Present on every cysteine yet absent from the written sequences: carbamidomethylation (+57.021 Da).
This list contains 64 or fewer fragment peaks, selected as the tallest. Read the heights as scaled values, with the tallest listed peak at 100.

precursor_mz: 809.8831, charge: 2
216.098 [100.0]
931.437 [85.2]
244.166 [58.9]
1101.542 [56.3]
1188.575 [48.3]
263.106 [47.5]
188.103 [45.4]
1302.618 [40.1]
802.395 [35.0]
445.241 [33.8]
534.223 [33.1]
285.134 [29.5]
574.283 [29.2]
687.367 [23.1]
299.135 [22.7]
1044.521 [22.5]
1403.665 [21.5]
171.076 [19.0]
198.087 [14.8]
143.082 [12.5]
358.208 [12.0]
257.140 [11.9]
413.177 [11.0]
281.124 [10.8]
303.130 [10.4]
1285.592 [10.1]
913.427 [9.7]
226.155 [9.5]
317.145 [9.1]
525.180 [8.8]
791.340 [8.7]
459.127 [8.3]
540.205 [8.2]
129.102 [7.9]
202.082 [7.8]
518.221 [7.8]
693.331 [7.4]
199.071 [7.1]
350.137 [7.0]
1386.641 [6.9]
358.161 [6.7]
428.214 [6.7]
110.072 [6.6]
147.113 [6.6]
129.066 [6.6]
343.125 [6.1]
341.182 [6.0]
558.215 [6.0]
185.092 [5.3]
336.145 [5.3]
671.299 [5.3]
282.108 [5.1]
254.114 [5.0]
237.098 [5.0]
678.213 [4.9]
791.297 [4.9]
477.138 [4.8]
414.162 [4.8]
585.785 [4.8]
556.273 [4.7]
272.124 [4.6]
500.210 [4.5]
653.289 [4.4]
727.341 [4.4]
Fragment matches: 129.102 y1-H2O; 147.113 y1; 188.103 a2; 198.087 b2-H2O; 199.071 b2-NH3; 202.082 NS internal; 216.098 b2; 226.155 y2-H2O; 244.166 y2; 299.135 b3-H2O; 303.130 TNS internal; 317.145 b3; 341.182 y3-NH3; 358.161 IQ[Deamidated]D internal; 358.208 y3; 413.177 b4-H2O; 414.162 b4-NH3; 428.214 y4-NH3; 445.241 y4; 500.210 b5-H2O; 518.221 b5; 556.273 y5-H2O; 558.215 b6-NH3; 574.283 y5; 585.785 y11-H2O++; 671.299 b7-NH3; 687.367 y6; 693.331 y13-H2O++; 802.395 y7; 913.427 y8-H2O; 931.437 y8; 1044.521 y9; 1101.542 y10; 1188.575 y11; 1285.592 y12-NH3; 1302.618 y12; 1386.641 y13-NH3; 1403.665 y13
First choice: NTTNSGIQ[Deamidated]DIESNPK (0.99)
Modifications: deamidation on Q8; Formula: C65H107N19O29; Error: +2.1 ppm; Matched intensity: 74%; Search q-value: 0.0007; Residues the ladder does not order: N1-T2

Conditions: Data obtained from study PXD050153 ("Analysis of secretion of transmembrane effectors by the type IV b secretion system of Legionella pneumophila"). Derived from Legionella pneumophila. Enzyme used for proteolysis: trypsin. Mass spectrometer: Q Exactive. Fragmentation method: HCD.